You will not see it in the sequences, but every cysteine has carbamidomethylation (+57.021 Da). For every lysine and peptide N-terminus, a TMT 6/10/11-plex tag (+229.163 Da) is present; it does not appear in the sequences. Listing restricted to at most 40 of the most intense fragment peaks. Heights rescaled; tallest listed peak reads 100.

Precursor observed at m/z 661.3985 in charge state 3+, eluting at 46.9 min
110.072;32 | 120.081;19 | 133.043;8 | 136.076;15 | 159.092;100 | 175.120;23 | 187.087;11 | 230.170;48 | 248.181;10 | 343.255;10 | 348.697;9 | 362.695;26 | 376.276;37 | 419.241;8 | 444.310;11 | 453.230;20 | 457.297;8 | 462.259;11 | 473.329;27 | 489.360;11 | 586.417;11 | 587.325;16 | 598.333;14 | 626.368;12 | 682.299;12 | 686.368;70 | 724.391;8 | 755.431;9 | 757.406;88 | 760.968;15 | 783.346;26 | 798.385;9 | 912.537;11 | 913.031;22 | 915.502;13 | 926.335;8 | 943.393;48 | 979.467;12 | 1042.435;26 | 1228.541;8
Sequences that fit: {"TMPFFLEGKPK": 0.90}
PTMs: only the fixed ones
Theoretical neutral mass: 1981.1679 Da
Precursor mass error: +2.9 ppm
Intensity explained: 20%
Measured neutral mass: 1981.174 Da
Order taken from the database: T1-M2, P3-E7, G8-K9
Fragment assignments: [(120.081, "imm(F)"), (230.170, "cleaved tag"), (376.276, "y(1)+"), (444.310, "y(4)++"), (462.259, "b(2)+"), (473.329, "y(2)+"), (755.431, "b(9)++"), (760.968, "y(9)++")]

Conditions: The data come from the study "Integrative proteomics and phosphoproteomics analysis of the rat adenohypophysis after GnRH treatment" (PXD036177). The sample under study is from Rattus norvegicus. Sample conditions: material: adenohypophysis; multiplexed conditions: negative control and GnRH (gonadorelin) treated. Proteins were proteolysed with trypsin. MS instrument: Q Exactive HF | fragmentation: HCD.